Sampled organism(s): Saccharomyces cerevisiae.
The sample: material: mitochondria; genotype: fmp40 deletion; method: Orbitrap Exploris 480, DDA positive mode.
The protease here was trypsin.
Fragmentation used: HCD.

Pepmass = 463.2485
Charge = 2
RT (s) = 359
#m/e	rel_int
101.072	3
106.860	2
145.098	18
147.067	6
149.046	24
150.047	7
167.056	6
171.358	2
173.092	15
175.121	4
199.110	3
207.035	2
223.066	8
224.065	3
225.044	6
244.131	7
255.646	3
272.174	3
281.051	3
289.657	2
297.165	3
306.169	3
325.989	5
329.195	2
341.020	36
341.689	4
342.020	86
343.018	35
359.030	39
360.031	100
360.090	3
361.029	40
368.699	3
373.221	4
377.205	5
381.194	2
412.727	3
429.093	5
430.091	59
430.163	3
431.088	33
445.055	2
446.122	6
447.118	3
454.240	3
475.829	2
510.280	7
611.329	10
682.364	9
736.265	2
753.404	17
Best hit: TAAATHTPR
Estimated confidence: 99%
Modifications: none; Chemical formula: C38H64N14O13; Theoretical neutral mass: 924.4777 Da; Share of listed intensity explained: 18%; Protein match: Succinate dehydrogenase [ubiquinone] iron-sulfur subunit, mitochondrial (SDH2, P21801); Specificity: one end was not made by the enzyme; Order taken from the database: none
Assignments:
145.098  a2
173.092  b2
175.121  y1
244.131  b3
255.646  y4++
272.174  y2
297.165  y5-H2O++
306.169  y5++
341.689  y6++
368.699  y7-NH3++
373.221  y3
377.205  y7++
412.727  y8++
454.240  p-H2O++
510.280  y4
611.329  y5
682.364  y6
753.404  y7